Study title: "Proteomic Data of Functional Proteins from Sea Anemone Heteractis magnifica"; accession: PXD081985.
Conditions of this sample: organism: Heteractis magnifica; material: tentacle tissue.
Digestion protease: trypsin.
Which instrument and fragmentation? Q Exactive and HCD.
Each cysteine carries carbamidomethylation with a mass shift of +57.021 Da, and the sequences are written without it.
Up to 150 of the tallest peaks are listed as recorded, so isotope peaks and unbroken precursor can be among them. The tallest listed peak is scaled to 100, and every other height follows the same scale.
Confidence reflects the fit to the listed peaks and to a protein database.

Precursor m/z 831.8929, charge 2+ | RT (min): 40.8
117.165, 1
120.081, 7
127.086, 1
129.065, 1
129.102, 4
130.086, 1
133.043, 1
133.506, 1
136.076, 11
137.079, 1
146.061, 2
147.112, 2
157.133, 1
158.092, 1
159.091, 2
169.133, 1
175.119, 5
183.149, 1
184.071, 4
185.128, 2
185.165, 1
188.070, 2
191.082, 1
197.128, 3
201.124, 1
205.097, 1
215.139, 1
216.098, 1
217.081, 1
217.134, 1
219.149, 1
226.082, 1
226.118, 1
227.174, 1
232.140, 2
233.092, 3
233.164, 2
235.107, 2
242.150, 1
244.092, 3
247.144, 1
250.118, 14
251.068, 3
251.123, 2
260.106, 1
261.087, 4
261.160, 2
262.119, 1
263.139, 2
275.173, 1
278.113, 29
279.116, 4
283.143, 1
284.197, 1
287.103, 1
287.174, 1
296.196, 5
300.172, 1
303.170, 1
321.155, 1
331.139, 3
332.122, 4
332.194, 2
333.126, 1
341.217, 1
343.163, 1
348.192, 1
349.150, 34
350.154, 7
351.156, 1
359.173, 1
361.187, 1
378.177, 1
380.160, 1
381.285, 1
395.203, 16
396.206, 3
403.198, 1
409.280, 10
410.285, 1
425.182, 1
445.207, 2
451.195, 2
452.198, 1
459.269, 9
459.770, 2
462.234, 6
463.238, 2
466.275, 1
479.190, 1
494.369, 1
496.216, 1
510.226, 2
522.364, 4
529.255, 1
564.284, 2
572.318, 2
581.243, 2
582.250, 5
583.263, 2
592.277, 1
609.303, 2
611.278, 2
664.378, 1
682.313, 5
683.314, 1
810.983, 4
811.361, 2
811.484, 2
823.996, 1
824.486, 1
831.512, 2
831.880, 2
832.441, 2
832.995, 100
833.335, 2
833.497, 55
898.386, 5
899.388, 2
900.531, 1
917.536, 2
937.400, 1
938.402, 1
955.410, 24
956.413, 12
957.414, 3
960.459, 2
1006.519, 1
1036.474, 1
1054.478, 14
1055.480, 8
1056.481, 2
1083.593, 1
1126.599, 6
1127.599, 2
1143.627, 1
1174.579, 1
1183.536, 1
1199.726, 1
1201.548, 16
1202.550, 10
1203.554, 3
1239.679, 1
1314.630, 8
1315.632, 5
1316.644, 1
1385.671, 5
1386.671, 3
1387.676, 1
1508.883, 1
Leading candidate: NYALFVGSEATDYGR
Assignment confidence: firm, 99%
Runners-up: -
Chemical formula: C74H107N19O25
Intensity explained: 51%
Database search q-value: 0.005
Peak annotations: 175.119 y1 | 232.140 y2 | 395.203 y3 | 510.226 y4 | 611.278 y5 | 682.313 y6 | 811.361 y7 | 898.386 y8 | 955.410 y9 | 1054.478 y10 | 1201.548 y11 | 1314.630 y12 | 1385.671 y13 | 278.113 b2 | 349.150 b3 | 462.234 b4 | 609.303 b5 | 158.092 y1-NH3 | 378.177 y3-NH3 | 937.400 y9-H2O | 1036.474 y10-H2O | 1183.536 y11-H2O | 260.106 b2-H2O | 261.087 b2-NH3 | 331.139 b3-H2O | 332.122 b3-NH3 | 445.207 b4-NH3 | 592.277 b5-NH3 | 250.118 a2 | 321.155 a3 | 157.133 AL-CO internal | 185.128 AL internal | 217.081 SE internal | 219.149 FV-CO internal | 233.164 LF-CO internal | 235.107 YA internal | 247.144 FV internal | 261.160 LF internal | 332.194 ALF internal | 348.192 YAL internal | 120.081 Imm-F | 136.076 Imm-Y | 137.079 Imm-Y isotope | 251.123 a2 isotope | 279.116 b2 isotope | 333.126 b3-NH3 isotope | 350.154 b3 isotope | 351.156 b3 2nd isotope | 396.206 y3 isotope | 463.238 b4 isotope | 683.314 y6 isotope | 899.388 y8 isotope | 938.402 y9-H2O isotope | 956.413 y9 isotope | 957.414 y9 2nd isotope | 1055.480 y10 isotope | 1056.481 y10 2nd isotope | 1202.550 y11 isotope | 1203.554 y11 2nd isotope | 1315.632 y12 isotope | 1316.644 y12 2nd isotope | 1386.671 y13 isotope | 1387.676 y13 2nd isotope